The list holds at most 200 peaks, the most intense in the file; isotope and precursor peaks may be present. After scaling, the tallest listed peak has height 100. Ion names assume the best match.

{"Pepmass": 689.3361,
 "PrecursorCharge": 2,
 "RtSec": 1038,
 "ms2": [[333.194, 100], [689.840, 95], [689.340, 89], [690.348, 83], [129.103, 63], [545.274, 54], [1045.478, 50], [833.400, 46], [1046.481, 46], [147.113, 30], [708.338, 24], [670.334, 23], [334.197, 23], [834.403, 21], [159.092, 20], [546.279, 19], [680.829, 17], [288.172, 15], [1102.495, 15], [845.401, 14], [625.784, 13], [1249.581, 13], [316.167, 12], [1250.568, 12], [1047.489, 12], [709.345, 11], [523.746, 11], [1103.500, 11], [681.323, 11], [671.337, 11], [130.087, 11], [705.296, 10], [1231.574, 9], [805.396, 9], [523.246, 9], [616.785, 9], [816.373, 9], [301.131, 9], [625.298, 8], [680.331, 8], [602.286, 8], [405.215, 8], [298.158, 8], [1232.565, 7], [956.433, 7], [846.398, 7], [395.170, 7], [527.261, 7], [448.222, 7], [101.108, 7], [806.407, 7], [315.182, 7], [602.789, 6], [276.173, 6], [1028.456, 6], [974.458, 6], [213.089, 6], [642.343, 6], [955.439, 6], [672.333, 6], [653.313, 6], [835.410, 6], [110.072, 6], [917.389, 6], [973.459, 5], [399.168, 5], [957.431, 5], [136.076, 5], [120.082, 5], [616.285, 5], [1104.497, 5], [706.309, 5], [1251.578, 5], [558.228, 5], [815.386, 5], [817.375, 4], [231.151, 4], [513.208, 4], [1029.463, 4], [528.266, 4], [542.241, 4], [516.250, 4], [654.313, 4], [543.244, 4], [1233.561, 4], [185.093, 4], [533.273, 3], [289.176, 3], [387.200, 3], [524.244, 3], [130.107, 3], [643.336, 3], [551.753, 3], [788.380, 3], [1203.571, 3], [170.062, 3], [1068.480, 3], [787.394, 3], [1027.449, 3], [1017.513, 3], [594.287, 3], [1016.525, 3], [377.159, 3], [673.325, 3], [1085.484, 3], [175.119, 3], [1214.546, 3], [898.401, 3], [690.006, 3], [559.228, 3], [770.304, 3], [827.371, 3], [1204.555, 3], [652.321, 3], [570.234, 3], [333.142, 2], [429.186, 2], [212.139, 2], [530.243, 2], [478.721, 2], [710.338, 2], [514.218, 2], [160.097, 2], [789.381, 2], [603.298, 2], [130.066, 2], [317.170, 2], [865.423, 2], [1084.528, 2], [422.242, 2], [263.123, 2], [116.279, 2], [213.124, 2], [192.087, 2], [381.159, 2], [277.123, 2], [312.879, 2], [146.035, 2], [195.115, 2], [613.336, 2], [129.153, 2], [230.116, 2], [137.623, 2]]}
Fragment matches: 147.113 = y1, 333.194 = y2, 448.222 = y3, 545.274 = y4, 708.338 = y5, 845.401 = y6, 973.459 = y7, 1102.495 = y8, 551.753 = y8^2, 1249.581 = y9, 276.173 = b2, 405.215 = b3, 533.273 = b4, 670.334 = b5, 833.400 = b6, 1045.478 = b8, 523.246 = b8^2, 616.285 = b9^2, 129.103 = y1-H2O, 130.087 = y1-NH3, 315.182 = y2-H2O, 316.167 = y2-NH3, 527.261 = y4-H2O, 955.439 = y7-H2O, 956.433 = y7-NH3, 478.721 = y7-NH3^2, 1085.484 = y8-NH3, 387.200 = b3-H2O, 516.250 = b4-NH3, 652.321 = b5-H2O, 653.313 = b5-NH3, 815.386 = b6-H2O, 816.373 = b6-NH3, 1028.456 = b8-NH3, 1214.546 = b9-NH3, 101.108 = a1, 642.343 = a5, 680.331 = precursor-H2O^2, 680.829 = precursor-NH3^2, 689.340 = precursor^2, 185.093 = PD-CO internal, 213.089 = PD internal, 301.131 = HY internal, 377.159 = EQH-H2O internal, 395.170 = EQH internal, 399.168 = PDW internal, 542.241 = FEQH internal, 110.072 = imm. H, 120.082 = imm. F, 136.076 = imm. Y, 159.092 = imm. W, 160.097 = imm. W+i, 317.170 = y2-NH3+i, 334.197 = y2+i, 523.746 = b8^2+i, 524.244 = b8^2+2i, 528.266 = y4-H2O+i, 546.279 = y4+i, 654.313 = b5-NH3+i, 671.337 = b5+i, 689.840 = precursor^2+i, 709.345 = y5+i, 817.375 = b6-NH3+i, 834.403 = b6+i, 835.410 = b6+2i, 846.398 = y6+i, 957.431 = y7-NH3+i, 974.458 = y7+i, 1029.463 = b8-NH3+i, 1046.481 = b8+i, 1047.489 = b8+2i, 1103.500 = y8+i, 1104.497 = y8+2i
Assignment: KFEQHYPDWK
Estimated confidence: 99%
Formula: C66H88N16O17; Mass error: +4.6 ppm; Explained intensity: 74%; Bond coverage: 9 of 9; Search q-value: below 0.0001; Protein match: NAD-dependent epimerase (C3Y92_03590, A0A4P6HGZ1); Protein positions: 323-332; Neutral mass: 1376.658 Da; Stretches of unproven order: none

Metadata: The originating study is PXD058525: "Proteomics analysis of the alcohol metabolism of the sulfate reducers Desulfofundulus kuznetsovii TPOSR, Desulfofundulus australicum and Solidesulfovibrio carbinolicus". Conditions of this sample: material: cells; genotype: wild type; treatment: electron donor: methanol; dose: 20 mM; medium: sulfate basal medium with cobalt and vitamin B12; time: mid-exponential phase. Proteins were cut into peptides with trypsin. The peptide ions were fragmented by HCD; the mass spectrometer was Orbitrap Exploris 480.